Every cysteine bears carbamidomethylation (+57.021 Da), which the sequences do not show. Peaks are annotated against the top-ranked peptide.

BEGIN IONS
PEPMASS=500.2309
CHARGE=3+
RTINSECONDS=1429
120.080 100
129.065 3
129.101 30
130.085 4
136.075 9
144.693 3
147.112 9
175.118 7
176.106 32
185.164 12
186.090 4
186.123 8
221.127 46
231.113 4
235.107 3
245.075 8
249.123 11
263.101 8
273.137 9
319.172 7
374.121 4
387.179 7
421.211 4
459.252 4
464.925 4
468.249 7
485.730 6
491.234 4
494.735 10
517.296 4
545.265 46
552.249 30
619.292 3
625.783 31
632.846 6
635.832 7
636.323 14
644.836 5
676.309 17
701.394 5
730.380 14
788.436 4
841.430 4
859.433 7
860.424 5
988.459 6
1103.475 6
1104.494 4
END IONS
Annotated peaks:
  120.080 imm. F
  175.118 y1
  186.123 int. GK
  221.127 a2
  231.113 b2-H2O
  235.107 int. FD-CO
  245.075 int. DE
  249.123 b2
  263.101 int. FD
  273.137 y5++
  319.172 y3
  374.121 int. DEE
  421.211 y8-H2O++
  485.730 y9-H2O++
  494.735 y9++
  545.265 y5
  552.249 y10++
  625.783 y11++
  676.309 y12++
  730.380 y7
  841.430 y8-H2O
  859.433 y8
  988.459 y9
  1103.475 y10
Candidate: FTFDEEGKPEGSR (high, 99%)
PTMs: none
Molecular formula: C65H95N17O24
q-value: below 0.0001
Protein: Small ribosomal subunit protein uS9m (mrps-9, P34388)
Species: Caenorhabditis elegans
Observed mass: 1497.671 Da
Residues whose order the peaks leave open: G7-K8, P9-E10, G11-S12

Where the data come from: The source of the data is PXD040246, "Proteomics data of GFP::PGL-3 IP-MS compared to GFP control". Organism: Caenorhabditis elegans. Experimental condition: material: embryos; treatment: heat stress (26 °C); extract: GFP-Trap immunoprecipitation. Digestion of the proteins employed trypsin. MS/MS on Orbitrap Exploris 480, fragmentation by HCD.